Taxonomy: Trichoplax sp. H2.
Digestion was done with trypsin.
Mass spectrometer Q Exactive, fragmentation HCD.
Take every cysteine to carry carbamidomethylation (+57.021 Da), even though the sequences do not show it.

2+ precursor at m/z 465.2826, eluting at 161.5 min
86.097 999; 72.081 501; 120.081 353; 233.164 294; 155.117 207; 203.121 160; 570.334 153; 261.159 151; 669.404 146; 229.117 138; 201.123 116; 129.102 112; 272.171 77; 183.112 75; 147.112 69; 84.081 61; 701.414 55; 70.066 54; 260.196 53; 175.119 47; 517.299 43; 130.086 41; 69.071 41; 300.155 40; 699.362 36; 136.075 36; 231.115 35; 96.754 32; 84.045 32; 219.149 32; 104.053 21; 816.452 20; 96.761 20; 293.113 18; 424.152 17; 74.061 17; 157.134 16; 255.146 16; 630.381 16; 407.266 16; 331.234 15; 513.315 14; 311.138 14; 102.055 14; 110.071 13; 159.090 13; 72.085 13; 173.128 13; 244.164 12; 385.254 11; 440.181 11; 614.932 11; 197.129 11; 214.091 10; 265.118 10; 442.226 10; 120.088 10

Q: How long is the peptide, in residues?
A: Peptide length = 8 residues.

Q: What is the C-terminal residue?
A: R, arginine.

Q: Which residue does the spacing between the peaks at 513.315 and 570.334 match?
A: The spacing of 57.019 matches glycine (G), whose residue mass is 57.021.

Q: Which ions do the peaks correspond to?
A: 70.066 imm P | 72.081 imm V | 84.045 imm Q-NH3 | 86.097 imm L/I | 120.081 imm F | 175.119 y1 | 233.164 a2 | 255.146 y2-NH3 | 261.159 b2 | 272.171 y2 | 385.254 y3 | 513.315 y4 | 570.334 y5 | 669.404 y6

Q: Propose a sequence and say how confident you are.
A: LFVGQLPR
Probability correct: 99%
Probable co-eluting peptide: IDALADALK/2 at m/z 465.27, with 147.112 y1 | 229.117 b2 | 260.196 y2 | 300.155 b3 | 331.234 y3 | 517.299 y5 | 630.381 y6 | 701.414 y7